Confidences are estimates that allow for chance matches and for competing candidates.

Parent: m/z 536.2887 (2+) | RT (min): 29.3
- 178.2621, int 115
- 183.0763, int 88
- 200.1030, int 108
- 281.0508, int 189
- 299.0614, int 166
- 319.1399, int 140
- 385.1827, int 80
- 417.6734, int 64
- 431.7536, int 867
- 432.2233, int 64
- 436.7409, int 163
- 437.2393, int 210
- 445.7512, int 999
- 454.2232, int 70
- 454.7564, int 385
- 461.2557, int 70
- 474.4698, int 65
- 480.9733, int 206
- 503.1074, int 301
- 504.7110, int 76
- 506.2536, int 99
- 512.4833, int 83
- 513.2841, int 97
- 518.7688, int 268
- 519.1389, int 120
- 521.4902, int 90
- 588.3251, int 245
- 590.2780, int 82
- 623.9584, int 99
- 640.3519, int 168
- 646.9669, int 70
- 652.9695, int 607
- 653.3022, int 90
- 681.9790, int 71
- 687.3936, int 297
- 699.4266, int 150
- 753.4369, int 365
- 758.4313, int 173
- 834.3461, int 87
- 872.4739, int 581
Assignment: AQNAVRLHY
How sure: 99%
PTMs: none | Molecular formula: C47H74N16O13 | Theoretical neutral mass: 1070.5621 Da | Mass error: +0.7 ppm | Bond coverage: 7 of 8 | Precursor neutral mass: 1070.563 Da
Peak identities:
319.14: y2
432.22: y3
588.33: y4
687.39: y5
758.43: y6
872.47: y7
436.74: y7++
200.10: b2
385.18: b4
640.35: b6
753.44: b7
445.75: b8++
183.08: b2-NH3
437.24: b8-NH3++

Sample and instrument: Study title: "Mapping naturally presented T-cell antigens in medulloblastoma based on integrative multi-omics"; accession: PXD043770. Sample species: Homo sapiens. Experimental condition: material: brain tumor tissue; clinical group: medulloblastoma; extract: HLA class I immunoprecipitation (W6/32). The peptides were not produced by a protease digestion step. The instrument was Orbitrap Fusion Lumos, and the fragmentation method was CID.